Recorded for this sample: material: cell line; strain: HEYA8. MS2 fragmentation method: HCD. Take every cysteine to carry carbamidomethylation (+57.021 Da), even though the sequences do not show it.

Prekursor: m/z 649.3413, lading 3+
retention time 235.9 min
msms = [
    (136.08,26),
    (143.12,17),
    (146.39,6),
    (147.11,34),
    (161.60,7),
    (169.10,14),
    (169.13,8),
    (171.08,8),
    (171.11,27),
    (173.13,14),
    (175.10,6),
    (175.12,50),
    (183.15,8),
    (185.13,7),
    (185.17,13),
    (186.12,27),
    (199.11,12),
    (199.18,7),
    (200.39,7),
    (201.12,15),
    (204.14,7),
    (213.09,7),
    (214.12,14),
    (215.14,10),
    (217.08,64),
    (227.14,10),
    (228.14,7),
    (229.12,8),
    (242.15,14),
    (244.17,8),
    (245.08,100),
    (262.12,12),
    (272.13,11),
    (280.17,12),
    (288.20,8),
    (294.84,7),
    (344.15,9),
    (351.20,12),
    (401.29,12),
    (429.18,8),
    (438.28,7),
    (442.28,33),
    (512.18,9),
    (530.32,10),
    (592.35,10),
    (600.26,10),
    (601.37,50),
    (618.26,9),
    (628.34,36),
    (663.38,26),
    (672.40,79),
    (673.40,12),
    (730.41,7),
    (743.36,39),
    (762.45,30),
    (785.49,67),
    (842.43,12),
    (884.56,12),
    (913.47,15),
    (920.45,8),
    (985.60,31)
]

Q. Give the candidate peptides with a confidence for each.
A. DEVGDGTTSVTVLAAELLR (very high)

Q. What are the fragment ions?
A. 173.13 internal VT-28, 175.12 y(1), 185.13 internal LA, 201.12 internal VT, 217.08 a(2), 229.12 internal EV, 245.08 b(2), 272.13 internal VGD, 288.20 y(2), 344.15 b(3), 401.29 y(3), 530.32 y(4), 601.37 y(5), 672.40 y(6), 785.49 y(7), 884.56 y(8), 985.60 y(9)

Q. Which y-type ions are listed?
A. y1, y2, y3, y4, y5, y6, y7, y8 and y9.

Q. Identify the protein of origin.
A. T-complex protein 1 subunit beta (CCT2, P78371), residues 93 to 111.